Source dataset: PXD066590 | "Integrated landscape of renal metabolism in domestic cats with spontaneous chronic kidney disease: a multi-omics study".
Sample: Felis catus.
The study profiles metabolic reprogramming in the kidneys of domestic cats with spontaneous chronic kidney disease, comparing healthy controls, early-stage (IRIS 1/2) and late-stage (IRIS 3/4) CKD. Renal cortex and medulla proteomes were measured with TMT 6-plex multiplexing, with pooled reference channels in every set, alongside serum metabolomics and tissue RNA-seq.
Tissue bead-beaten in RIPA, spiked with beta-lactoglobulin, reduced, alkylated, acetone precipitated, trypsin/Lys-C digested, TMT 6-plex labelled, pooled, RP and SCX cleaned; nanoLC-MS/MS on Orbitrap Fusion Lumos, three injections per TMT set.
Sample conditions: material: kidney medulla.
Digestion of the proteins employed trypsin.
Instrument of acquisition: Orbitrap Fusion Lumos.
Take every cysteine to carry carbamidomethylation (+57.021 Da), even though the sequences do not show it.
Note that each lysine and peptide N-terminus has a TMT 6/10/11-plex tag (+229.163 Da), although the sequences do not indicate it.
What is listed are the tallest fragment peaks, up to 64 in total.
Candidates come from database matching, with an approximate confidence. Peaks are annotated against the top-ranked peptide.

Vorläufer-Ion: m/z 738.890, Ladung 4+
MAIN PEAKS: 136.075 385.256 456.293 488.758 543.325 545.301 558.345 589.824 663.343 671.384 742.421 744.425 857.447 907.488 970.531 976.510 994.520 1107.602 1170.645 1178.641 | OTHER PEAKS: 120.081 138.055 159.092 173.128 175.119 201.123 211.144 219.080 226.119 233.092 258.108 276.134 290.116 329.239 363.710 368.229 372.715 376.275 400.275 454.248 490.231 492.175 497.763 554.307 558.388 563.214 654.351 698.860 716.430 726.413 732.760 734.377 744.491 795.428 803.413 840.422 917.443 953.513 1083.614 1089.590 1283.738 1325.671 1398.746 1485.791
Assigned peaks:
- y1, 175.119
- y3, 385.256
- y4, 456.293
- y5, 543.325
- y6, 671.384
- y7, 742.421
- y8, 857.447
- y9, 970.531
- y10, 1083.614
- y11, 1170.645
- y12, 1283.738
- y13, 1398.746
- y14, 1485.791
- b1, 329.239
- b2, 400.275
- b4, 558.345
- b5, 744.425
- b6, 907.488
- b7, 994.520
- b8, 1107.602
- b9, 1178.641
- b10, 1325.671
- y3-NH3, 368.229
- y6-NH3, 654.351
- y8-NH3, 840.422
- y9-NH3, 953.513
- b5-H2O, 726.413
- b7-H2O, 976.510
- b8-H2O, 1089.590
- a5, 716.430
- int SL-CO, 173.128
- int SL, 201.123
- int PL, 211.144
- int AM[Oxidation], 219.080
- int AM[Oxidation]A, 290.116
- Y immonium, 136.075
- W immonium, 159.092
Top candidate: VAGTWYSLAM[Oxidation]AASDISLLDAQSAPLR
Assignment confidence: 99%
PTMs: oxidation on M10 | Elemental formula: C128[13C]4H211N32[15N]O41S | Bond coverage: 22 of 25 | Taxon: Bos taurus | Measured neutral mass: 2951.531 Da